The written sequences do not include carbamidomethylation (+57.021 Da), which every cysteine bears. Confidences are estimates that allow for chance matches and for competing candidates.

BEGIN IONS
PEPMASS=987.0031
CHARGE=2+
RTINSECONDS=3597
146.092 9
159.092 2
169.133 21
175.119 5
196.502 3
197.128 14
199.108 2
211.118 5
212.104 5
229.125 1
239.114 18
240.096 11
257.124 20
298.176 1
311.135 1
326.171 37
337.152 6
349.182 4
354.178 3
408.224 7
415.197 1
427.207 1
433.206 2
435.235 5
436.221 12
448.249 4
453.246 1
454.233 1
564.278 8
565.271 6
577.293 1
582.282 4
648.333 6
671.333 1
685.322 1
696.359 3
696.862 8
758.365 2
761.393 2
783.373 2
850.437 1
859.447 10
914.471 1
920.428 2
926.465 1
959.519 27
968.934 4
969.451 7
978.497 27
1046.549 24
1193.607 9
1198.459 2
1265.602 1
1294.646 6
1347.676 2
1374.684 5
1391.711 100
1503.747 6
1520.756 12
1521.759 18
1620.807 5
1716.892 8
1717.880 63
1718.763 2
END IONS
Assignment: QQPVEPTFSPTLAEVSSR, almost certain, 99%
Formula: C86H137N23O30
Calculated monoisotopic mass: 1971.9902 Da
Explained intensity: 74%
Backbone bonds with an ion: 13 of 17
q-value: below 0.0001
Protein: Cytomegalovirus gH-receptor family protein (SMACR_07736, A0A8S8ZQX9)
Protein's organism: Sordaria macrospora
Neutral mass: 1971.992 Da
Residues the ladder does not order: P10-L12
Peak assignments: 175.119 (y1 +R); 349.182 (y3 +SS); 448.249 (y4 +V); 577.293 (y5 +E); 648.333 (y6 +A); 959.519 (y9 +PTL); 1046.549 (y10 +S); 1193.607 (y11 +F); 1294.646 (y12 +T); 1391.711 (y13 +P); 696.359 (y13(2+)); 1520.756 (y14 +E); 1716.892 (y16 +PV); 257.124 (b2 +QQ); 354.178 (b3 +P); 453.246 (b4 +V); 582.282 (b5 +E); 1374.684 (y13-NH3); 1503.747 (y14-NH3); 850.437 (y16-NH3(2+)); 914.471 (y17-NH3(2+)); 239.114 (b2-H2O); 240.096 (b2-NH3); 337.152 (b3-NH3); 435.235 (b4-H2O); 436.221 (b4-NH3); 564.278 (b5-H2O); 565.271 (b5-NH3); 978.497 (p-NH3(2+)); 169.133 (int PV-CO); 197.128 (int PV); 199.108 (int PT); 326.171 (int PVE); 433.206 (int PTFS); 1521.759 (y14 iso1)

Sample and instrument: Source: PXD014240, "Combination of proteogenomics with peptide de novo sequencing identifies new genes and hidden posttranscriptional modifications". The sample comes from Sordaria macrospora. Experimental condition: strain: R19027 (wild type); genotype: wild type; genome: PRJNA391581; material: mycelium; time: 7 days; medium: BMM liquid medium; method: trypsin digestion, pH 8. Proteolysis was carried out with trypsin.